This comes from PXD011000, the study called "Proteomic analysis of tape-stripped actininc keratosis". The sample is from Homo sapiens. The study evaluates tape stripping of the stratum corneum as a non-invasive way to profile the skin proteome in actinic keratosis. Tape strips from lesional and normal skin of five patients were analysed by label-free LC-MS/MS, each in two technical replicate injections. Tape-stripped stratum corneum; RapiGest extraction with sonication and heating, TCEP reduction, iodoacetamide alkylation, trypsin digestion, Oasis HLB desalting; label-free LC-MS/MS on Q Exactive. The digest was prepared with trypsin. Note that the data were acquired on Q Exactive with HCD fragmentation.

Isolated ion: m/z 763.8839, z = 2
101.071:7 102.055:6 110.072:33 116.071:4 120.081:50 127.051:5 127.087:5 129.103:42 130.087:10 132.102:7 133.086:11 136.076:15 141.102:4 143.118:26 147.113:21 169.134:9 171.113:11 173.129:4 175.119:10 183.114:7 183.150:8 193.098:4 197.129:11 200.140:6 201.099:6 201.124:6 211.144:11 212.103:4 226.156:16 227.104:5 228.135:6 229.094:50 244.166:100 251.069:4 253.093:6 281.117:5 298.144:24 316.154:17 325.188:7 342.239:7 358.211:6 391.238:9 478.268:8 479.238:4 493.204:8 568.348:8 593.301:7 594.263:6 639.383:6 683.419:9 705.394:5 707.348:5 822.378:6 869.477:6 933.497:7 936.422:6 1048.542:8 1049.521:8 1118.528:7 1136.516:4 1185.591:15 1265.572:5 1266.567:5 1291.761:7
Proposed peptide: [Carbamidomethyl]-NGIHDLDNISFPK (prob. 70%) / anything else (prob. 30%)
Observed mass: 1525.753 Da
Ion assignments:
m/z 244.166: y2
m/z 120.081: immonium F
m/z 229.094: b2
m/z 129.103: y1-H2O
m/z 110.072: immonium H
m/z 143.118: internal-GI-CO
m/z 147.113: y1
m/z 226.156: y2-H2O
m/z 1185.591: y10
m/z 171.113: internal-GI
m/z 130.087: y1-NH3
m/z 391.238: y3
m/z 478.268: y4
m/z 1048.542: y9
m/z 183.114: internal-IS-H2O
m/z 1118.528: b10-H2O
m/z 593.301: y10^2
m/z 933.497: y8
m/z 201.099: a2
m/z 936.422: b8
m/z 822.378: b7
m/z 201.124: internal-IS
m/z 228.135: internal-NI
m/z 594.263: b5
m/z 200.140: internal-NI-CO
m/z 253.093: internal-HD
m/z 1266.567: b11-NH3
m/z 705.394: y6
m/z 707.348: b6
m/z 479.238: b4
m/z 173.129: internal-IS-CO